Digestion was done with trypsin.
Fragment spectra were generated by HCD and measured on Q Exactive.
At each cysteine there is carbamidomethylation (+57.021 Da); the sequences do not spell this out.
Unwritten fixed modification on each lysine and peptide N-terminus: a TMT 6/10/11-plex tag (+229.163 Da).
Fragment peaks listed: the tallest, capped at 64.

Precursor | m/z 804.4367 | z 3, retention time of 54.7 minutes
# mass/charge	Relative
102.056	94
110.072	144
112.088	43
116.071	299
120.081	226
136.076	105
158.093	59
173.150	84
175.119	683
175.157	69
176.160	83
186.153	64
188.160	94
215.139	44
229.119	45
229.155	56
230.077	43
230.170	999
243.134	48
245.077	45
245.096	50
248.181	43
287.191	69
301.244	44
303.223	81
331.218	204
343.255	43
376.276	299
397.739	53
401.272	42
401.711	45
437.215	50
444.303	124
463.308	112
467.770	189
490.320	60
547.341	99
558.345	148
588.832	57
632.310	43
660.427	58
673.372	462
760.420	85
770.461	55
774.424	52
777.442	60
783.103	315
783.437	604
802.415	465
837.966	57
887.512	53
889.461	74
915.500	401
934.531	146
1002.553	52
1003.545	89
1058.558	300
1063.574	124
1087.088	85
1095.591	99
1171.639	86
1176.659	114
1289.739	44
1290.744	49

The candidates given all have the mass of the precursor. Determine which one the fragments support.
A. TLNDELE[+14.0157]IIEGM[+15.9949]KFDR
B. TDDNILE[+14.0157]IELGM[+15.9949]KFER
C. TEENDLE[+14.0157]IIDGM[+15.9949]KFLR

Answer: A (TLNDELE[+14.0157]IIEGM[+15.9949]KFDR). Tally of matched b and y ions: 11 for A, 2 for B and 2 for C.

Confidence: very likely
Matched peaks: 175.12 is y1; 437.22 is y3; 397.74 is y4^2+; 331.22 is b1; 444.30 is b2; 558.35 is b3; 673.37 is b4; 802.42 is b5; 915.50 is b6; 1058.56 is b7; 1171.64 is b8; 158.09 is y1-NH3; 777.44 is y4-NH3; 934.53 is y6-CH4SO; 1063.57 is y7-CH4SO; 1176.66 is y8-CH4SO; 1289.74 is y9-CH4SO; 303.22 is a1; 774.42 is a5; 783.10 is p-CH4SO^3+; 102.06 is immonium E; 112.09 is immonium R-NH3; 120.08 is immonium F; 230.17 is cleaved tag; 783.44 is p-CH4SO^3+ M+1; 1290.74 is y9-CH4SO M+1